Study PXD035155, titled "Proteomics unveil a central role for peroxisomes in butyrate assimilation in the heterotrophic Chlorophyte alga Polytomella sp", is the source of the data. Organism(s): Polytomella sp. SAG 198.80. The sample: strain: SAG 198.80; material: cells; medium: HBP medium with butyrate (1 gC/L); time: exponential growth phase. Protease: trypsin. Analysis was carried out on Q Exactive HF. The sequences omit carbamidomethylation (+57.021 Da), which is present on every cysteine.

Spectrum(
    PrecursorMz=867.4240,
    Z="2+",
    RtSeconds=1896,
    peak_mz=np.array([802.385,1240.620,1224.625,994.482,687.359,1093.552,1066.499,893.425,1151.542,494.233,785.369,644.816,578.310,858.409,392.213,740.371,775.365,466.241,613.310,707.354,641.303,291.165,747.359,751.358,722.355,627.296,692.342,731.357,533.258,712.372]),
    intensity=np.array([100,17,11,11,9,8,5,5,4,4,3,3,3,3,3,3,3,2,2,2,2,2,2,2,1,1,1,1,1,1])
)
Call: LGAN[Deamidated]HFVTWESVTSGK (highly likely, 90%)
PTMs: deamidation on N4
Formula: C78H116N20O25
Mass error: -5.0 ppm
Cleavages seen: 8 of 15
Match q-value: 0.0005
Peak identities: 1240.62 = y11, 994.48 = y9, 1093.55 = y10, 893.43 = y8, 494.23 = b5, 785.37 = b15-H2O++, 578.31 = y6, 392.21 = y4, 740.37 = b7, 466.24 = a5, 613.31 = a6, 707.35 = y7, 641.30 = b6, 291.17 = y3, 722.36 = b13++, 712.37 = a7